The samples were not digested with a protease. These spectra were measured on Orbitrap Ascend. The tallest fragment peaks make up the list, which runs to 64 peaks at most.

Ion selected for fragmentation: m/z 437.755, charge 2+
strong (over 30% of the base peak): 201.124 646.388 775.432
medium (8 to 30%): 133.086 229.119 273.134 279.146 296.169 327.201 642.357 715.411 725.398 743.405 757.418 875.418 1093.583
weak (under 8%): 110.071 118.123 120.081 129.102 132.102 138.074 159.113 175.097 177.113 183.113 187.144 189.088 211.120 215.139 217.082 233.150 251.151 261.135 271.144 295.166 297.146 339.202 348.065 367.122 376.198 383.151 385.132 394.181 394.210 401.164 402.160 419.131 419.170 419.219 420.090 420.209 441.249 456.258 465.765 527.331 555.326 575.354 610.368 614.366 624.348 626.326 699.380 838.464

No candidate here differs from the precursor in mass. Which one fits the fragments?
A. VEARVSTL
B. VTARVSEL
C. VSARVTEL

A = VEARVSTL. b and y ions matched in the spectrum: 10 for A, 6 for B and 4 for C.

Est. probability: 99%
Identified fragments: [(132.102, "y1"), (189.088, "internal ST"), (201.124, "a2"), (215.139, "y2-H2O"), (229.119, "b2"), (233.150, "y2"), (456.258, "b4"), (527.331, "a5"), (555.326, "b5"), (575.354, "y5"), (614.366, "a6"), (624.348, "b6-H2O"), (642.357, "b6"), (646.388, "y6"), (715.411, "a7"), (725.398, "b7-H2O"), (743.405, "b7"), (757.418, "y7-H2O"), (775.432, "y7")]